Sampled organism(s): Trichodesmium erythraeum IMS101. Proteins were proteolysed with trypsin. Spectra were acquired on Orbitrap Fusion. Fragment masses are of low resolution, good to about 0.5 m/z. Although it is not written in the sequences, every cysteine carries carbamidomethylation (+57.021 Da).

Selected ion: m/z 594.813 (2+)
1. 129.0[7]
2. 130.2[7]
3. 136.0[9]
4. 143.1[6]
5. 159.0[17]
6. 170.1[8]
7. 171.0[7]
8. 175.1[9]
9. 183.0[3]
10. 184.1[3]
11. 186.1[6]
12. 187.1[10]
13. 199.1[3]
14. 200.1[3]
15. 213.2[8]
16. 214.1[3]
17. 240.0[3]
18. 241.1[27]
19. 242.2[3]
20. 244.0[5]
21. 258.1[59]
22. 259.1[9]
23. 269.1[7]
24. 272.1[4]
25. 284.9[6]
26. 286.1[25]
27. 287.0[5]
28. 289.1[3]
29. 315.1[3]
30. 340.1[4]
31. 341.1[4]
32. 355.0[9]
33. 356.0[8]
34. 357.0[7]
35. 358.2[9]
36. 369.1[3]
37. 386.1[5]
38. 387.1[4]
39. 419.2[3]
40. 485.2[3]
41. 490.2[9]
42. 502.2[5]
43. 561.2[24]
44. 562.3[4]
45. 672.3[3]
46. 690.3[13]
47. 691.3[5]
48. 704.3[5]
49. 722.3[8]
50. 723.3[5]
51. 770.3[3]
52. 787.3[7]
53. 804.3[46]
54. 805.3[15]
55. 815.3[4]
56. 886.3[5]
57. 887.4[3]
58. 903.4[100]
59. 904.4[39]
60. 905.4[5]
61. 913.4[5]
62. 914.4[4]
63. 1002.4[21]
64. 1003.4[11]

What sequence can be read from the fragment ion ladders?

The precursor is at m/z 594.813, its charge is 2+, and its neutral mass is 1187.611 Da.

y series, read from the C-terminus, starting from water plus a proton (19.018):
y1 175.1: +156.1 = R
y3 419.2: +244.1 = possibly D + E, or F + P, or L/I + M, or M(+15.99) + P
y4 490.2: +71.0 = A
y5 561.2: +71.0 = A
y6 690.3: +129.1 = E
y7 804.3: +114.0 = N
y8 903.4: +99.1 = V
y9 1002.4: +99.0 = V
Going from the last y ion to the whole peptide (MH+): 186.2 = W

b ions: N-terminus first, starting mass one proton (1.007):
b2 286.1: +285.1 = possibly E + R, or V + W
b? 770.3: +484.2 = an unresolved gap
The gap from the last b ion to the whole peptide (MH+, less water) is 400.3, which corresponds to an unresolved gap

Partial sequence: WVVNEAA[gap 244.1]R.

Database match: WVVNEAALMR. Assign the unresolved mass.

The gap of 244.1 is LM, calculated 244.125.
The peptide's calculated mass is 1187.612 Da.

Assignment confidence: 99%
Matched peaks:
| m/z | ion |
|---|---|
| 175.1 | y1 |
| 258.1 | a2 |
| 286.1 | b2 |
| 289.1 | y2-NH3 |
| 419.2 | y3 |
| 490.2 | y4 |
| 561.2 | y5 |
| 562.3 | y5 M+1 |
| 672.3 | y6-H2O |
| 690.3 | y6 |
| 691.3 | y6 M+1 |
| 770.3 | b7 |
| 787.3 | y7-NH3 |
| 804.3 | y7 |
| 805.3 | y7 M+1 |
| 886.3 | y8-NH3 |
| 887.4 | y8-NH3 M+1 |
| 903.4 | y8 |
| 904.4 | y8 M+1 |
| 1002.4 | y9 |
| 1003.4 | y9 M+1 |